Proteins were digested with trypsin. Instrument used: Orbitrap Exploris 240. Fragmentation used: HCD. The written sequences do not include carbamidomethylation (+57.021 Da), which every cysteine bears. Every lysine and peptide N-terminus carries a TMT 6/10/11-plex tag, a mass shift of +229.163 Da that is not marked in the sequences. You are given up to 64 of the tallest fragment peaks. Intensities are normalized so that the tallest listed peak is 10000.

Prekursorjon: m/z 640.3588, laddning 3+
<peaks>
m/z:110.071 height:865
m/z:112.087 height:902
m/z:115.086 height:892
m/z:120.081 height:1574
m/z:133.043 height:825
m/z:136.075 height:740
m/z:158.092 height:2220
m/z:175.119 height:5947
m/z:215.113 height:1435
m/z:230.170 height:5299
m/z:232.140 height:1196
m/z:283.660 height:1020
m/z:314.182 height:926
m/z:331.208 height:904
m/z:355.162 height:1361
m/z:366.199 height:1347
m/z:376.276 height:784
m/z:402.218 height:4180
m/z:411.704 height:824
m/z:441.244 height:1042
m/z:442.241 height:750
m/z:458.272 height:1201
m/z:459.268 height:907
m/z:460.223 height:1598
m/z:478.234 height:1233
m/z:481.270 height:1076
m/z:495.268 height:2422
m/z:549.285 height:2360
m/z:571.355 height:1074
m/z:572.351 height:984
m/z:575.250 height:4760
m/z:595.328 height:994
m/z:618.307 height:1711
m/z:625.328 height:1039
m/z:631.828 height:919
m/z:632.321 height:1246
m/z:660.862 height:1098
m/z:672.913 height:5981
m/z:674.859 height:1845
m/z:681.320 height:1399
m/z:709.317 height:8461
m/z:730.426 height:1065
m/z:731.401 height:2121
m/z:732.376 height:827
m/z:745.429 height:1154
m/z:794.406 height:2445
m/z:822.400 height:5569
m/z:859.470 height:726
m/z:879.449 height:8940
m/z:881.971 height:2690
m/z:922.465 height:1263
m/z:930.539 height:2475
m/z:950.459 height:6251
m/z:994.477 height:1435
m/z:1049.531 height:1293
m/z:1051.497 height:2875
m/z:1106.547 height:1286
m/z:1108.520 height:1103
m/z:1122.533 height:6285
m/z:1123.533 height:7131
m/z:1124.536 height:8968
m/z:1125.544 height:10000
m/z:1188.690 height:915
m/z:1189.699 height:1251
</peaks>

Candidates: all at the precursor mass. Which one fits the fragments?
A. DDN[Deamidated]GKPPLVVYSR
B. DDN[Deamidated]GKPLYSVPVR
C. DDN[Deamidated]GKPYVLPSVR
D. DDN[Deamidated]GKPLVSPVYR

(C)
Match counts for b and y ions: 7 for A, 7 for B, 12 for C and 7 for D.

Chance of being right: 0.99
Marked peaks: Imm-R-NH3 112.087, Imm-Y 136.075, y1-NH3 158.092, y1 175.119, cleaved tag 230.170, y4-NH3 441.244, y4 458.272, b2 460.223, b5 2+ 495.268, y5 571.355, b3 575.250, b7 2+ 625.328, y10 2+ 672.913, b8 2+ 674.859, y11 2+ 730.426, b9 2+ 731.401, y8 930.539